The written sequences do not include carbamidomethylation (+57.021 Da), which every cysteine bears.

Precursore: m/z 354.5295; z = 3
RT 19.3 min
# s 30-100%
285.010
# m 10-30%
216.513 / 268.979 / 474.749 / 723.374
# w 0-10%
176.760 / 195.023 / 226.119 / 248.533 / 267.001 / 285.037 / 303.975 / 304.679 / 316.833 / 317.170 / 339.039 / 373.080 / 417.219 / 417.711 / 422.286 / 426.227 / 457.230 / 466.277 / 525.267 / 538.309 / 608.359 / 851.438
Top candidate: IPQDAAYRK, 99%
PTMs: none
Calculated mass: 1060.5665 Da
Share of listed intensity explained: 25%
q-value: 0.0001
Organism: Danio rerio
Assigned peaks:
* 466.277 = y3
* 304.679 = y5^2
* 723.374 = y6
* 851.438 = y7
* 474.749 = y8^2
* 316.833 = y8^3
* 525.267 = b5
* 417.219 = y7-H2O^2
* 417.711 = y7-NH3^2
* 317.170 = y8^3 iso1

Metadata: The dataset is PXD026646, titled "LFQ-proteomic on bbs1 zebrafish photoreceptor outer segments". Species: Danio rerio. Study of the role of Bbs1/BBSome in zebrafish photoreceptor outer segment protein composition. Outer segments were mechanically isolated and sucrose-gradient enriched from adult (5 month) zygotic bbs1 mutants and wild-type sibling controls (4 pooled samples each) and analysed by label-free quantitative proteomics. Recorded for this sample: material: photoreceptor outer segments (retina); genotype: bbs1 knockout; time: adult, 5 months; extract: sucrose gradient enriched outer segments. Protease: trypsin. Peptides were fragmented with HCD and the spectra were recorded on Q Exactive HF.